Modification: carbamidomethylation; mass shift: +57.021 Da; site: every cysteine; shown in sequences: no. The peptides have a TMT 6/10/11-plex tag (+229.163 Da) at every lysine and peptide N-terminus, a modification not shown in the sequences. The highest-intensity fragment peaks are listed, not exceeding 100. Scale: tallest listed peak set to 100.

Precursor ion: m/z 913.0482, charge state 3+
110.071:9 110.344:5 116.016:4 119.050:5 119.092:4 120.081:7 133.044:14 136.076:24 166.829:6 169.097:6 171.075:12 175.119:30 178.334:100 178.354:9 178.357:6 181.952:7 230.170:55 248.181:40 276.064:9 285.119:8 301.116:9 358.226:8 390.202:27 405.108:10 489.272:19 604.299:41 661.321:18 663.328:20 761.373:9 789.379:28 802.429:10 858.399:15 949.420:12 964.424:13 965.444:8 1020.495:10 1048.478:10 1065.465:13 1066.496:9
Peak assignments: [(133.04, "C(cam) immonium"), (136.08, "Y immonium"), (175.12, "y1"), (230.17, "cleaved tag"), (301.12, "internal N[Deamidated]GQ"), (390.20, "b1"), (405.11, "internal CDE"), (489.27, "b2"), (604.30, "b3"), (661.32, "b4"), (663.33, "y5"), (789.38, "b5"), (964.42, "y8"), (1048.48, "b7"), (1065.47, "y9")]
Peptide matches:
  CVN[Deamidated]GQCVCDEGYTGEDCSQLR - firm
Mods: deamidation on N3
Molecular formula: C104[13C]4H170N31[15N]O43S4
Calculated monoisotopic mass: 2736.1087 Da
Matched intensity: 51%
Cleavages seen: 10 of 20
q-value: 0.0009
Protein's organism: Homo sapiens
Precursor neutral mass: 2736.123 Da
Residues the ladder does not order: C6-V7, C8-Y12, G14-D16, C17-L20

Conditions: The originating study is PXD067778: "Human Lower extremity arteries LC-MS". The material is from Homo sapiens. The study screens proteins in lower extremity arteries from patients with type 2 diabetes and from non-diabetic controls to find therapeutic targets for diabetic vascular complications. Three diabetic and three control artery samples, obtained at amputation, were labelled with a 6-plex TMT and measured together in repeated injections. Cleaved with trypsin. Setup: TripleTOF 5600, HCD.